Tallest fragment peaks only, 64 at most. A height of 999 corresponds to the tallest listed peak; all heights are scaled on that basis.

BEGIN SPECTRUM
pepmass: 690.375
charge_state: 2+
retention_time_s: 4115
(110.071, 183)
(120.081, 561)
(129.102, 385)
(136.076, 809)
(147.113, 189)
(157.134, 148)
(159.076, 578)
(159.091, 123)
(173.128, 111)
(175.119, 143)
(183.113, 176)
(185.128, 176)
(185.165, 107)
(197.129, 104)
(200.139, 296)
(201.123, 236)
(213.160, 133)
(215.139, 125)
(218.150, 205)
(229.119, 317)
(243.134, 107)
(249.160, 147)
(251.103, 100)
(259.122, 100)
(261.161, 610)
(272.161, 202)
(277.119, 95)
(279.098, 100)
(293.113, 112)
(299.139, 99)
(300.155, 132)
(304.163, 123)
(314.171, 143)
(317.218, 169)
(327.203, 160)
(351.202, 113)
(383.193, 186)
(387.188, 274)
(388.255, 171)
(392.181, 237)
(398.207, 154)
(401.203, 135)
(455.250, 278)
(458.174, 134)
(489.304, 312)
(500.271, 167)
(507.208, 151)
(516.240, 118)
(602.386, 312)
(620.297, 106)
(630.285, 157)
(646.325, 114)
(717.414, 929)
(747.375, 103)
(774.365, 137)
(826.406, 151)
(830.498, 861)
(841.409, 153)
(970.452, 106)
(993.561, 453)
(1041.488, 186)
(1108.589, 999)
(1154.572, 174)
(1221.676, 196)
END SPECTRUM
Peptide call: SALDYLDITAVAK
Estimated confidence: very strong
Next best: none in contention
Modified residues: none
Theoretical neutral mass: 1378.7344 Da
Intensity explained: 62%
Cleavages seen: 11 of 12
Measured neutral mass: 1378.735 Da
Cleavage: one end was not made by the enzyme
Explained peaks:
147.113	y1
218.150	y2
317.218	y3
388.255	y4
489.304	y5
602.386	y6
717.414	y7
830.498	y8
993.561	y9
1108.589	y10
1221.676	y11
159.076	b2
272.161	b3
387.188	b4
129.102	y1-H2O
200.139	y2-H2O
201.123	y2-NH3
157.134	int AL-CO
185.128	int AL
197.129	int IT-H2O
215.139	int IT
229.119	int LD
251.103	int DY-CO
279.098	int DY
300.155	int ALD
392.181	int LDY
401.203	int DITA
507.208	int DYLD
136.076	imm. Y

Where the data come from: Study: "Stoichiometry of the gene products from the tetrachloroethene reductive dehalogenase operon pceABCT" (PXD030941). Cell-free extracts and soluble and membrane fractions from cultures grown on H2 with tetrachloroethene were analysed by discovery shotgun proteomics. These runs guided peptide selection for a targeted, heavy-peptide quantification. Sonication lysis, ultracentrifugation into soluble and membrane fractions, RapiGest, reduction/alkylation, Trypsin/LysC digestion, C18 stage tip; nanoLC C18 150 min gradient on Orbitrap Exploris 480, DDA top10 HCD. Proteolytic enzyme: trypsin. What were the spectra measured on? Orbitrap Exploris 480.